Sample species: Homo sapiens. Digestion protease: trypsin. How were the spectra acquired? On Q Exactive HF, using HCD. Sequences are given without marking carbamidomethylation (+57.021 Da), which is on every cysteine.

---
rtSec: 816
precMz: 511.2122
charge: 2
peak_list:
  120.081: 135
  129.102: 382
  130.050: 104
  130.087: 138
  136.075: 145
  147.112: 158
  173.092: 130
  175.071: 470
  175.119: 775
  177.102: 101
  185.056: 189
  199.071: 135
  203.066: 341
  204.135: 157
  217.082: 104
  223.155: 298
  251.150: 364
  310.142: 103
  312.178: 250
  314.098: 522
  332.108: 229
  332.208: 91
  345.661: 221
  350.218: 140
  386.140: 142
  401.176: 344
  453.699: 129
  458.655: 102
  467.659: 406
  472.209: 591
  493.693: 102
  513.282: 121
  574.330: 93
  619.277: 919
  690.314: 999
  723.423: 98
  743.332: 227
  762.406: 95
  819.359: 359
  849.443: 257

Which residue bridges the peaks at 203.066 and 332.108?
The interval measures 129.042 and matches glutamate (E), residue mass 129.043.

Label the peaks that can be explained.
- 175.119: y(1) +R
- 312.178: y(2) +H
- 472.209: y(3) +C
- 619.277: y(4) +F
- 310.142: y(4) 2+
- 690.314: y(5) +A
- 345.661: y(5) 2+
- 819.359: y(6) +E
- 453.699: y(7) 2+ +S
- 203.066: b(2) +DS
- 332.108: b(3) +E
- 401.176: y(6)-H2O 2+
- 185.056: b(2)-H2O
- 314.098: b(3)-H2O
- 175.071: a(2)
- 199.071: internal SE-H2O
- 217.082: internal SE
- 120.081: immonium F

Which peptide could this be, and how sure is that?
DSEAFCHR, probability 99%

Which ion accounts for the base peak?
m/z 690.314: y(5), the last 5 residues (AFCHR), charge 1+.

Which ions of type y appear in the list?
y1, y2, y3, y4, y5, y6 and y7.

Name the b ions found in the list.
b2 and b3.